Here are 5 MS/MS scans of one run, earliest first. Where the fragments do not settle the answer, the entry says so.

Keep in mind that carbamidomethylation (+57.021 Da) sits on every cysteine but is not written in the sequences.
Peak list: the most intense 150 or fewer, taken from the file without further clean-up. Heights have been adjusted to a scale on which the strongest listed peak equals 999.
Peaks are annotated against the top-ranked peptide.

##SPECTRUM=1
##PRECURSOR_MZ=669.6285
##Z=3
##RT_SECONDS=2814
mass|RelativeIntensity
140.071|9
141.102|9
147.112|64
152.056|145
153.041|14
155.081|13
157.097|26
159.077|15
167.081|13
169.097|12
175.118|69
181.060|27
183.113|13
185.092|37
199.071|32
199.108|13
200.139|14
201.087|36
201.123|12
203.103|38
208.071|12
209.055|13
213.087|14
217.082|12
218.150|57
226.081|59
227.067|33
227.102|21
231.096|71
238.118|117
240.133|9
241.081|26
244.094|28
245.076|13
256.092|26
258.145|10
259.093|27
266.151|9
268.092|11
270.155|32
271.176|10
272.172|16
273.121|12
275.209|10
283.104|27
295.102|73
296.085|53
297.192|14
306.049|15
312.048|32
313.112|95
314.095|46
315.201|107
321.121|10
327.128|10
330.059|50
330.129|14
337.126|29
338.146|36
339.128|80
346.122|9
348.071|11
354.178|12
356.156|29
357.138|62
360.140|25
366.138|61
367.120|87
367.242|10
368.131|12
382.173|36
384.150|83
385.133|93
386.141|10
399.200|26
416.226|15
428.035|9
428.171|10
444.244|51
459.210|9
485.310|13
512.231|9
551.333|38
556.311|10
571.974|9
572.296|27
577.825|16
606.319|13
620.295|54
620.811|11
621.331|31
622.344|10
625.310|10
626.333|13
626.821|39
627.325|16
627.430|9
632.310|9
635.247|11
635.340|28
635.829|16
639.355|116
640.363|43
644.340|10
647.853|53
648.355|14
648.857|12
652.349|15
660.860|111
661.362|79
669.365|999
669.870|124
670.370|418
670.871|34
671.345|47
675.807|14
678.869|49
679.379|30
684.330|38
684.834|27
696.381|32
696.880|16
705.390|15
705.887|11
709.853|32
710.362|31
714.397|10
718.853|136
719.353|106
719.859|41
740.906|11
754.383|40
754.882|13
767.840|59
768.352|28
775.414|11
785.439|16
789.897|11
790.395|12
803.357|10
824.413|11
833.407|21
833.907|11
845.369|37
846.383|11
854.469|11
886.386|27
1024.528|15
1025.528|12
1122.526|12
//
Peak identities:
147.112,y1 +K
218.150,y2 +A
315.201,y3 +P
675.807,y11^2
767.840,y13^2 +PS
803.357,y14^2 +A
244.094,b2 +EN
200.139,y2-H2O
201.123,y2-NH3
297.192,y3-H2O
367.120,y6-NH3^2
886.386,y8-H3PO4
626.821,y11-H3PO4^2
718.853,y13-H3PO4^2
754.383,y14-H3PO4^2
789.897,y15-H3PO4^2
833.407,y16-H3PO4^2
226.081,b2-H2O
227.067,b2-NH3
313.112,b3-H2O
314.095,b3-NH3
384.150,b4-H2O
385.133,b4-NH3
620.811,b12-NH3^2
846.383,b16-H3PO4^2
240.133,int AAP
273.121,int NSA
367.242,int PIR
551.333,int PSPIR
768.352,int PIRPHS[Phospho]
627.325,y11-H3PO4^2 M+1
719.353,y13-H3PO4^2 M+1
719.859,y13-H3PO4^2 M+2
754.882,y14-H3PO4^2 M+1
790.395,y15-H3PO4^2 M+1
833.907,y16-H3PO4^2 M+1
Potential peptides:
1) ENSAAPSPIRPHS[Phospho]TS[Phospho]PAK (prob. 0.55)
2) ENSAAPSPIRPHST[Phospho]S[Phospho]PAK (prob. 0.20)
3) ENSAAPSPIRPHS[Phospho]T[Phospho]SPAK (prob. 0.15)
The fragments leave the site open.

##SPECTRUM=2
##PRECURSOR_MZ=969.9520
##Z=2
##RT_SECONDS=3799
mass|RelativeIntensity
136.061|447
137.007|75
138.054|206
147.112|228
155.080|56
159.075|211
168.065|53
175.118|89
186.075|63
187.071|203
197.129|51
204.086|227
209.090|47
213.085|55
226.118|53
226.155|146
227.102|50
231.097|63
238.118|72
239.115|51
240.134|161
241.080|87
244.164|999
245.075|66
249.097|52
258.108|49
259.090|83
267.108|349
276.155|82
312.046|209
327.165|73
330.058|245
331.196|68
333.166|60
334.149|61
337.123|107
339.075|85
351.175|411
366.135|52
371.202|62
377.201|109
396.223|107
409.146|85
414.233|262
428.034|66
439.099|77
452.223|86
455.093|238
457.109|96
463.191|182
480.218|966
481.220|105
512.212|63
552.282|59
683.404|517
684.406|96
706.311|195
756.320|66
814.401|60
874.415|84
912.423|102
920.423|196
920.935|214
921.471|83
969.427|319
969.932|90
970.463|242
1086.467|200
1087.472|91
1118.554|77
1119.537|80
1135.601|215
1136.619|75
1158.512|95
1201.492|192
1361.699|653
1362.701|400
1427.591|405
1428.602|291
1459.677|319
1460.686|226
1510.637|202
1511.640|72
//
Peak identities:
147.112,y1 +K
244.164,y2 +P
683.404,y7
1459.677,y15
351.175,b3 +VNH
480.218,b4 +E
706.311,b6 +PE
226.155,y2-H2O
452.223,y9-H2O^2
1135.601,y13-H3PO4
1361.699,y15-H3PO4
814.401,y17-H3PO4^2
333.166,b3-H2O
334.149,b3-NH3
463.191,b4-NH3
1158.512,b12-H3PO4
155.080,int PG
159.075,int AS
209.090,int EP-H2O
226.118,int PGA
227.102,int EP
249.097,int HE-H2O
267.108,int HE
327.165,int PGAT
481.220,b4 M+1
684.406,y7 M+1
1362.701,y15-H3PO4 M+1
1460.686,y15 M+1
Potential peptides:
1) VNHEPEPASGAS[Phospho]PGATIPK (prob. 0.70)
2) VNHEPEPAS[Phospho]GASPGATIPK (prob. 0.25)
The fragments leave the site open.

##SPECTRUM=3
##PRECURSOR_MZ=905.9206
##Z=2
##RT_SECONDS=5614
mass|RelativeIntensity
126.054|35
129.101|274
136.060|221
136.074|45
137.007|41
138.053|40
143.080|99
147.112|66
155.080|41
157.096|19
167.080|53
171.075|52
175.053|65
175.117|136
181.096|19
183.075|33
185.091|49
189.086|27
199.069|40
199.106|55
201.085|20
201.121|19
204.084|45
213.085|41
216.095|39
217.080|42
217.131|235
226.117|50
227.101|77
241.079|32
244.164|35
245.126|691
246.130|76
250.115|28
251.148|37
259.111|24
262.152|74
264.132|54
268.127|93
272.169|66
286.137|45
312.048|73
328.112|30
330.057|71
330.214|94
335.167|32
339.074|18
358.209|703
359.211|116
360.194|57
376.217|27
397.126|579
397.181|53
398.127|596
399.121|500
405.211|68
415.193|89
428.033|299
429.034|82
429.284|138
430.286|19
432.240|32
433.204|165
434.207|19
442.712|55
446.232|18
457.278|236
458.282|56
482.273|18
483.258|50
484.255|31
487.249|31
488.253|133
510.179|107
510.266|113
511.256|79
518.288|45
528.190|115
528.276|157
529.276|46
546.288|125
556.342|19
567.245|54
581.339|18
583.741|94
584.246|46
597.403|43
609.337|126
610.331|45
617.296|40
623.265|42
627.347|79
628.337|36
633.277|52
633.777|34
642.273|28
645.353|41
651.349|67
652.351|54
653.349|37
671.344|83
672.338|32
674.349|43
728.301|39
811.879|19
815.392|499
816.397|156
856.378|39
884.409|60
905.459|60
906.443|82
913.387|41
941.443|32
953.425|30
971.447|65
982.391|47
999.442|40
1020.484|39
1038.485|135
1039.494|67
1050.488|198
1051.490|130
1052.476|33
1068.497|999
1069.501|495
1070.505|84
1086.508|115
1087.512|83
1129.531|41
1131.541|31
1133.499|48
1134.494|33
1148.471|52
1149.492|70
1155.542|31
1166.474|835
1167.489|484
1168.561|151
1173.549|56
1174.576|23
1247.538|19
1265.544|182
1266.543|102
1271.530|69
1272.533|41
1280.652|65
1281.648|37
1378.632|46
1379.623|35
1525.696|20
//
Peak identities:
175.117,y1 +R
360.194,y3 +GQ
488.253,y4 +Q
617.296,y5 +E
815.392,y7 +PT
982.391,y8 +S[Phospho]
1166.474,y10 +PS
583.741,y10^2
1265.544,y11 +V
633.277,y11^2
1378.632,y12 +I
1525.696,y13 +F
811.879,y14^2 +P
189.086,b2 +ST
286.137,b3 +P
433.204,b4 +F
546.288,b5 +I
645.353,b6 +V
884.409,y8-H3PO4
442.712,y8-H3PO4^2
971.447,y9-H3PO4
1068.497,y10-H3PO4
1148.471,y10-H2O
1247.538,y11-H2O
1280.652,y12-H3PO4
171.075,b2-H2O
268.127,b3-H2O
415.193,b4-H2O
528.276,b5-H2O
627.347,b6-H2O
405.211,a4
358.209,int PFI
457.278,int PFIV
359.211,int PFI M+1
434.207,b4 M+1
458.282,int PFIV M+1
529.276,b5-H2O M+1
584.246,y10^2 M+1
633.777,y11^2 M+1
816.397,y7 M+1
1069.501,y10-H3PO4 M+1
1070.505,y10-H3PO4 M+2
1266.543,y11 M+1
1281.648,y12-H3PO4 M+1
1379.623,y12 M+1
Potential peptides:
1) STPFIVPSS[Phospho]PTEQGQR (prob. 0.99)
Modifications: phosphorylation on S9
Mass error: -1.8 ppm

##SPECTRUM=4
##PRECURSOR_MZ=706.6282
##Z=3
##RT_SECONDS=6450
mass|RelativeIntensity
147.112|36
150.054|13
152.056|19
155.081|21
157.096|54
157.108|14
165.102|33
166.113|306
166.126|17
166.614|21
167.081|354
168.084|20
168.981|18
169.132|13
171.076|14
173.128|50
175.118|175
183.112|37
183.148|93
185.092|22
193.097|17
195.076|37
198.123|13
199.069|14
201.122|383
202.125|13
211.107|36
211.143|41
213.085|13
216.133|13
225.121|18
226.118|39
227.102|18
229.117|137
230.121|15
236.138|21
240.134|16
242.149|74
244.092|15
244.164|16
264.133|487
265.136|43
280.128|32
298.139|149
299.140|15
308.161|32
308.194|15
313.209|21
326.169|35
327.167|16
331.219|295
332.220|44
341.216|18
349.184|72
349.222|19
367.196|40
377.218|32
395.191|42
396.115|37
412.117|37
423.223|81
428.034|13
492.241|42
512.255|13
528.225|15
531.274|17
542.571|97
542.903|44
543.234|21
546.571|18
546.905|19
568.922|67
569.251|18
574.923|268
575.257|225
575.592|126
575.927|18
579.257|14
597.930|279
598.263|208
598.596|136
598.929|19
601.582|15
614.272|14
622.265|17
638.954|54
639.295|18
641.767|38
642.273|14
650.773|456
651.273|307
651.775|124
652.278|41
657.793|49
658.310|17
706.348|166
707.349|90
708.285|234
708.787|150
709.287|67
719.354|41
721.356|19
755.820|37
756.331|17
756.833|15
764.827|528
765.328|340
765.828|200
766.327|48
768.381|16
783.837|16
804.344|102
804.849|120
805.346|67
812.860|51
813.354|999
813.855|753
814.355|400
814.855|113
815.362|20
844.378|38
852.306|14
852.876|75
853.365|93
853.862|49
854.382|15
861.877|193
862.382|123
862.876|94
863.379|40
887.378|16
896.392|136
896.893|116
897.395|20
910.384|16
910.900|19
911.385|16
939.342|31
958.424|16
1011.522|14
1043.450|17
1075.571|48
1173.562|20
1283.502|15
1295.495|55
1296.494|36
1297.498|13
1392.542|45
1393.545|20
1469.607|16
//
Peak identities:
175.118,y1 +R
331.219,y2 +R
166.113,y2^2
708.285,y12^2
764.827,y13^2 +L
813.354,y14^2 +P
861.877,y15^2 +P
574.923,y15^3
229.117,b2 +DL
396.115,b3 +S[Phospho]
157.108,y1-H2O
313.209,y2-H2O
852.306,y6-H2O
939.342,y7-H2O
1283.502,y11-H2O
755.820,y13-H2O^2
804.344,y14-H2O^2
804.849,y14-NH3^2
852.876,y15-H2O^2
853.365,y15-NH3^2
896.392,y16-H3PO4^2
211.107,b2-H2O
298.139,b3-H3PO4
395.191,b4-H3PO4
492.241,b5-H3PO4
201.122,a2
183.148,int PL-CO
185.092,int PD-CO
211.143,int PL
213.085,int PD
308.194,int PPL
166.614,y2^2 M+1
202.125,a2 M+1
230.121,b2 M+1
299.140,b3-H3PO4 M+1
332.220,y2 M+1
575.257,y15^3 M+1
575.592,y15^3 M+2
575.927,y15^3 M+3
708.787,y12^2 M+1
709.287,y12^2 M+2
765.328,y13^2 M+1
765.828,y13^2 M+2
766.327,y13^2 M+3
805.346,y14-NH3^2 M+1
813.855,y14^2 M+1
814.355,y14^2 M+2
814.855,y14^2 M+3
853.862,y15-NH3^2 M+1
862.382,y15^2 M+1
862.876,y15^2 M+2
863.379,y15^2 M+3
896.893,y16-H3PO4^2 M+1
897.395,y16-H3PO4^2 M+2
Potential peptides:
1) DLS[Phospho]PPLNGSTVSCS[Phospho]PDRR (prob. 0.75)
2) DLS[Phospho]PPLNGSTVS[Phospho]CSPDRR (prob. 0.10)
The fragments leave the site open.

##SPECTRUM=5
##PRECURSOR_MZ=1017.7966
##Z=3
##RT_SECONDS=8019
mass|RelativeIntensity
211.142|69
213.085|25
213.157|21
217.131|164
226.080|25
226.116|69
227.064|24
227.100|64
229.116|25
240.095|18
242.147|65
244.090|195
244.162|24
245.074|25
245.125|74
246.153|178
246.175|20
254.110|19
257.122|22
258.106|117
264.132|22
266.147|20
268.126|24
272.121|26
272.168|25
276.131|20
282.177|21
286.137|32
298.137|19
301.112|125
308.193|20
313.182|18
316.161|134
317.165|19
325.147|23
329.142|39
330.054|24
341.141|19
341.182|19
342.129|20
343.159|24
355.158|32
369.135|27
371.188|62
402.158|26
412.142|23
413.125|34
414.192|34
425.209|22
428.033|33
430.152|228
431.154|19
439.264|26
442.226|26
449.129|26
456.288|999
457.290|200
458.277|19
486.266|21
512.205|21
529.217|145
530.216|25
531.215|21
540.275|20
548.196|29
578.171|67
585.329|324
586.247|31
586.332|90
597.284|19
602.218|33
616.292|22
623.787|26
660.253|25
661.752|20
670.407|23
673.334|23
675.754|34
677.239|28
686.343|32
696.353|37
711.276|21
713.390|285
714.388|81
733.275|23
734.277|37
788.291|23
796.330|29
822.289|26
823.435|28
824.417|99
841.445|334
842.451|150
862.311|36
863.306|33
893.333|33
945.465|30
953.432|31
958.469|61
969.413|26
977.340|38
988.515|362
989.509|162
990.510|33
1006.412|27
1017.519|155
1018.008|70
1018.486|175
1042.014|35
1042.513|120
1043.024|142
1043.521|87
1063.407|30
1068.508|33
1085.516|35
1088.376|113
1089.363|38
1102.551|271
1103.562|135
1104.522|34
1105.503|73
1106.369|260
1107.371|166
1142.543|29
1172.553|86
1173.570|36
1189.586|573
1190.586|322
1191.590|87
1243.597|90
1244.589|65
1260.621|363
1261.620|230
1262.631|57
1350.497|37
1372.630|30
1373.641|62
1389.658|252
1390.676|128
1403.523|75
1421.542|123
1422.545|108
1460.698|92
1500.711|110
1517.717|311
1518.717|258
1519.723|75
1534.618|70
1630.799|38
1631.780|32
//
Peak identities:
246.153,y2 +AR
456.288,y4 +PI
585.329,y5 +E
713.390,y6 +Q
841.445,y7 +Q
988.515,y8 +F
1102.551,y9 +N
1189.586,y10 +S
1260.621,y11 +A
1389.658,y12 +E
1460.698,y13 +A
1517.717,y14 +G
1630.799,y15 +L
244.090,b2 +DQ
301.112,b3 +G
430.152,b4 +E
529.217,b5 +V
586.247,b6 +G
733.275,b7 +M[Oxidation]
862.311,b8 +E
977.340,b9 +D
1350.497,b12 +EPF
1421.542,b13 +A
1534.618,b14 +L
439.264,y4-NH3
696.353,y6-NH3
823.435,y7-H2O
824.417,y7-NH3
1085.516,y9-NH3
1172.553,y10-NH3
1243.597,y11-NH3
1372.630,y12-NH3
226.080,b2-H2O
227.064,b2-NH3
412.142,b4-H2O
413.125,b4-NH3
1088.376,b10-H2O
1089.363,b10-NH3
1403.523,b13-H2O
402.158,a4
211.142,int PI
217.131,int PF-CO
227.100,int EP
229.116,int EV
240.095,int QE-H2O
242.147,int ALG
245.074,int ED
245.125,int PF
254.110,int AEA-H2O
257.122,int QQ
258.106,int QE
268.126,int GEV-H2O
272.121,int AEA
276.131,int FQ
282.177,int PIA
286.137,int GEV
313.182,int ALGA
316.161,int PFA
329.142,int GAEA
342.129,int DEP
343.159,int GEVG
355.158,int QEP
371.188,int LGAE
414.192,int QGEV
449.129,int GM[Oxidation]ED
486.266,int PFALG
317.165,int PFA M+1
431.154,b4 M+1
457.290,y4 M+1
530.216,b5 M+1
586.332,y5 M+1
714.388,y6 M+1
842.451,y7 M+1
1103.562,y9 M+1
1190.586,y10 M+1
1191.590,y10 M+2
1261.620,y11 M+1
1262.631,y11 M+2
1422.545,b13 M+1
1518.717,y14 M+1
1519.723,y14 M+2
Potential peptides:
1) DQGEVGM[Oxidation]EDEPFALGAEASNFQQEPIAR (prob. 0.99)
Modifications: oxidation on M7
Mass error: +3.8 ppm

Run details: The study's record names Macaca mulatta and Rattus norvegicus. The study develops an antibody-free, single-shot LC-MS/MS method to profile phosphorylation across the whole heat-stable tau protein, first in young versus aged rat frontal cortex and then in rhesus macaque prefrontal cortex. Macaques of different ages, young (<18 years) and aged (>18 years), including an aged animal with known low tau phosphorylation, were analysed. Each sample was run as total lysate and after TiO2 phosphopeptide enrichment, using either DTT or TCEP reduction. Enzymatic digestion was performed using trypsin. The instrument was Q Exactive.